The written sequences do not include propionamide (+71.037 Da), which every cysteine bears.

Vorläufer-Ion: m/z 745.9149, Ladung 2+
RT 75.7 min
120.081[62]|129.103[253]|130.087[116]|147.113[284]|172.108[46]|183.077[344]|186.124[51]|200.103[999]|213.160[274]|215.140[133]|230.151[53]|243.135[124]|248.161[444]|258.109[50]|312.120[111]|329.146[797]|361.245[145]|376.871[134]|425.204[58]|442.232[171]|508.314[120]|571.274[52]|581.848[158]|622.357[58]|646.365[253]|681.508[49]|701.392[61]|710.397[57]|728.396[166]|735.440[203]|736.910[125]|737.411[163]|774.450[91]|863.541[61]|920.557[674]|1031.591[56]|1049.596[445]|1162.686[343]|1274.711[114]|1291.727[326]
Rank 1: AQELEGKLNFLTK, probability 99%
Monoisotopic mass: 1489.8140 Da
Intensity explained: 91%
Cleavages seen: 12 of 12
Source protein: Apolipoprotein L2 (APOL2, Q9BQE5)
Protein positions: 314-326
Observed mass: 1489.815 Da
Annotation: 120.081 -> immonium F, 129.103 -> y1-H2O+, 130.087 -> y1-NH3+, 147.113 -> y1+, 172.108 -> a2+, 183.077 -> b2-NH3+, 186.124 -> int(GK), 200.103 -> b2+, 215.140 -> int(LT), 230.151 -> y2-H2O+, 243.135 -> int(EL), 248.161 -> y2+, 258.109 -> int(QE), 312.120 -> b3-NH3+, 329.146 -> b3+, 361.245 -> y3+, 425.204 -> b4-NH3+, 442.232 -> b4+, 508.314 -> y4+, 571.274 -> b5+, 581.848 -> y10++, 622.357 -> y5+, 646.365 -> y11++, 701.392 -> y12-H2O++, 710.397 -> y12++, 735.440 -> y6+, 736.910 -> precursor-H2O++, 737.411 -> precursor-H2O++ isotope, 863.541 -> y7+, 920.557 -> y8+, 1031.591 -> y9-H2O+, 1049.596 -> y9+, 1162.686 -> y10+, 1274.711 -> y11-NH3+, 1291.727 -> y11+

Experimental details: The specimen is from Homo sapiens. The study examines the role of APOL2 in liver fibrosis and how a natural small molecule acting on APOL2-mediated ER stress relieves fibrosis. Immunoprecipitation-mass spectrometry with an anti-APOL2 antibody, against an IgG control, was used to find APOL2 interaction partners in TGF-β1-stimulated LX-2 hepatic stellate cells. Sample conditions: strain: LX-2; material: cell lysate; treatment: TGF-β1. Enzyme: trypsin. The instrument was Q Exactive, and the fragmentation method was HCD.